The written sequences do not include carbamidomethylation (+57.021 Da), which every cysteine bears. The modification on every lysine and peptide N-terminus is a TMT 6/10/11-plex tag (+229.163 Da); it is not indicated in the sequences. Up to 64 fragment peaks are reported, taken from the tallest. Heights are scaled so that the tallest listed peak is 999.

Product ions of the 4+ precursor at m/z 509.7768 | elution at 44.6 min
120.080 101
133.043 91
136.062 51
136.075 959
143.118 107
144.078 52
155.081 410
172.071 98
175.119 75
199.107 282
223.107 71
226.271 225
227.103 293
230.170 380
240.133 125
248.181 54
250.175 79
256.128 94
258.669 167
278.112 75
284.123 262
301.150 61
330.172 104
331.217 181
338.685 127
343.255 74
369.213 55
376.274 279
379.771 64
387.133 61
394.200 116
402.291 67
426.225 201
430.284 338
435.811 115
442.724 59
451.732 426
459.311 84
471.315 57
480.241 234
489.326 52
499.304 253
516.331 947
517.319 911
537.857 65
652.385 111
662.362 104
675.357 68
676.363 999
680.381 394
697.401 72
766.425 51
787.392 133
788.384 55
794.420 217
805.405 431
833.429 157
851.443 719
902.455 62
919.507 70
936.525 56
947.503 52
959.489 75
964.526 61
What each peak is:
y1 +K	376.274
y2 +T(-18.01)	459.311
y3 +G	516.331
y3 2+	258.669
y4 +C	676.363
y4 2+	338.685
y5 +E	805.405
y6 +P	902.455
y6 2+	451.732
y7 2+ +G	480.241
b1 +T	331.217
b2 +V	430.284
b3 +S	517.319
b4 +Y	680.381
b5 +N	794.420
b6 +G	851.443
b7 +I	964.526
y4-NH3 2+	330.172
y5-H2O	787.392
y5-NH3	788.384
y5-H2O 2+	394.200
y6-H2O 2+	442.724
b3-H2O	499.304
b4-H2O	662.362
b6-H2O	833.429
b7-NH3	947.503
a2	402.291
a3	489.326
a4	652.385
a5	766.425
internal-NG-CO	144.078
internal-GP	155.081
internal-NG	172.071
internal-PE-CO	199.107
internal-PE	227.103
internal-YN	278.112
internal-GPE	284.123
internal-PEC	387.133
Imm-C(cam)	133.043
Imm-Y	136.075
cleaved tag	230.170
ID: TVSYNGILGPECGT(-18.01)K (confidence 90%)
Elemental formula: C84[13C]8H148N20[15N]2O27S
Bond coverage: 14 of 14
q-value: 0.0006

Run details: organism=Homo sapiens. Recorded for this sample: strain: SaOS-2; material: osteosarcoma cells; tmt mix: MST4 overexpression and empty vector control, three replicates each. Peptides were generated by digestion with trypsin. Mass spectrometer: Orbitrap Fusion. Fragmentation method: HCD.